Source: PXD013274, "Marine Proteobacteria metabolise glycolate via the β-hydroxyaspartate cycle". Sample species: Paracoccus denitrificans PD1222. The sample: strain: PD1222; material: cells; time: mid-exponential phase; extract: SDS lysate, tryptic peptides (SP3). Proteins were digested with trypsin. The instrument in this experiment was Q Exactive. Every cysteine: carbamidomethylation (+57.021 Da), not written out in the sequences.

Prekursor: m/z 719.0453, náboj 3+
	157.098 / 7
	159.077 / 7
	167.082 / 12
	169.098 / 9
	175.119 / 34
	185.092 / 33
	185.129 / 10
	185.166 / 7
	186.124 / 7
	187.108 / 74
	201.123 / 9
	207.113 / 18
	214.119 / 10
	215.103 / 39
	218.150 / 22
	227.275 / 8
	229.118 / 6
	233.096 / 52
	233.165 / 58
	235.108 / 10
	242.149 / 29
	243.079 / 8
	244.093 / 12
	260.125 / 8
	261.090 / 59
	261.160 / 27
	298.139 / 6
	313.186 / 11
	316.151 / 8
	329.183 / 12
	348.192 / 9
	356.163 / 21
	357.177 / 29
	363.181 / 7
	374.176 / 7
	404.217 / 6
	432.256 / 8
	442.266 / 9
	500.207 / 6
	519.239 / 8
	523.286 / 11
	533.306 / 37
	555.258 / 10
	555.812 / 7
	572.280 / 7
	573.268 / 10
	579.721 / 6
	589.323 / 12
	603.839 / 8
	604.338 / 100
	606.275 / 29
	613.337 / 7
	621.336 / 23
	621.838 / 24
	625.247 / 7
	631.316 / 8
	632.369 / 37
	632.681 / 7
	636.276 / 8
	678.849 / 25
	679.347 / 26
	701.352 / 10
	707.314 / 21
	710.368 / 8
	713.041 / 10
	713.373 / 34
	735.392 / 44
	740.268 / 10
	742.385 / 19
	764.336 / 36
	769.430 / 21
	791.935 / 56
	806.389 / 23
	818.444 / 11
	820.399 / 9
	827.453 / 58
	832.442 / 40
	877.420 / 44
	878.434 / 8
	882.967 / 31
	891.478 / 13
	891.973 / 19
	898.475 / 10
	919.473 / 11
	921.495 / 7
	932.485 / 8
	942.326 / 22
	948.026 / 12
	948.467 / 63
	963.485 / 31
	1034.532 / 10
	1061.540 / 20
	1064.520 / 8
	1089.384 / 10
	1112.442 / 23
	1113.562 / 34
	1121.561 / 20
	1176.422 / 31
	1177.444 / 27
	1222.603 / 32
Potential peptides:
#1 EMLQALIDKSQEHVTGTVR (confidence 99%)
Mods: none
Calculated mass: 2154.1103 Da
Mass error: +1.7 ppm
Matched intensity: 37%
Bonds covered: 14 of 18
Protein match: Argininosuccinate synthase (argG, A1AZB7)
Residues: 329-347
Organism: Paracoccus denitrificans
Residues whose order the peaks leave open: E1-M2, S10-Q11, G16-V18
What each peak is: y1 175.12, a2 233.10, b2-H2O 243.08, internal-TGT 260.13, b2 261.09, internal-LQA 313.19, b3-H2O 356.16, b3 374.18, y4 432.26, y5 533.31, b5-H2O 555.26, b5 573.27, y11^2+ 621.34, y11^2+ iso1 621.84, y6 632.37, y12^2+ 678.85, y12^2+ iso1 679.35, parent-H2O^3+ 713.04, parent-NH3^3+ 713.37, y13^2+ 735.39, y7 769.43, y14^2+ 791.94, y15-H2O^2+ 818.44, y15^2+ 827.45, y16-NH3^2+ 882.97, y16^2+ 891.48, y16^2+ iso1 891.97, y8 898.48, y17^2+ 948.03, y10 1113.56